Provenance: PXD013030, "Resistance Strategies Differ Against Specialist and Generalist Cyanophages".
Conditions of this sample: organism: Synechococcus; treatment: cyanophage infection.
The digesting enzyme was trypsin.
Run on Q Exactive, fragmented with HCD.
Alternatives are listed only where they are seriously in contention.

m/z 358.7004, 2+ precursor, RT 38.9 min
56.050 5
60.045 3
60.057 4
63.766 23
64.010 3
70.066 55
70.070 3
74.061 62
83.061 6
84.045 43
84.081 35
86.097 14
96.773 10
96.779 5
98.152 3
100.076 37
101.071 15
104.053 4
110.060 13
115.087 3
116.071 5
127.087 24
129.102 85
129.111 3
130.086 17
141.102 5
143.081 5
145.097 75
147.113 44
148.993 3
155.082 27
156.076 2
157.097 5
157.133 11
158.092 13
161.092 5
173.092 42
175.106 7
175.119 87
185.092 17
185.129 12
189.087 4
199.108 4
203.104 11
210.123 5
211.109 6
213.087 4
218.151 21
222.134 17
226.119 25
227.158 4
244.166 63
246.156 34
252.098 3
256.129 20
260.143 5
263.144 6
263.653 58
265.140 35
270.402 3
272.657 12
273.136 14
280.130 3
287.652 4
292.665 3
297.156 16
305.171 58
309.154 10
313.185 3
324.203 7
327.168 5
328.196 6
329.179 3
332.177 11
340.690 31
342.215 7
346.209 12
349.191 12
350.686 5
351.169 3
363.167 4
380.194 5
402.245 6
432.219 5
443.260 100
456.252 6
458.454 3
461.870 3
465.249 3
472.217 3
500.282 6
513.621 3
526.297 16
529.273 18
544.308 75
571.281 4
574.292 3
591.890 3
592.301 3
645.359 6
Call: ATTPQAK, probability 99%
PTMs: none
Molecular formula: C30H53N9O11
Cleavages seen: 6 of 6
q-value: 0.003
Peptide ends: one end was not made by the enzyme
Ion assignments: 147.11: y1 +K; 218.15: y2 +A; 346.21: y3 +Q; 443.26: y4 +P; 222.13: y4^2; 544.31: y5 +T; 272.66: y5^2; 645.36: y6 +T; 173.09: b2 +AT; 129.10: y1-H2O; 130.09: y1-NH3; 328.20: y3-H2O; 329.18: y3-NH3; 526.30: y5-H2O; 263.65: y5-H2O^2; 155.08: b2-H2O; 256.13: b3-H2O; 145.10: a2; 297.16: PQA internal; 309.15: TPQ-H2O internal; 327.17: TPQ internal; 70.07: imm. P; 74.06: imm. T; 84.05: imm. Q-NH3; 84.08: imm. K-NH3; 101.07: imm. Q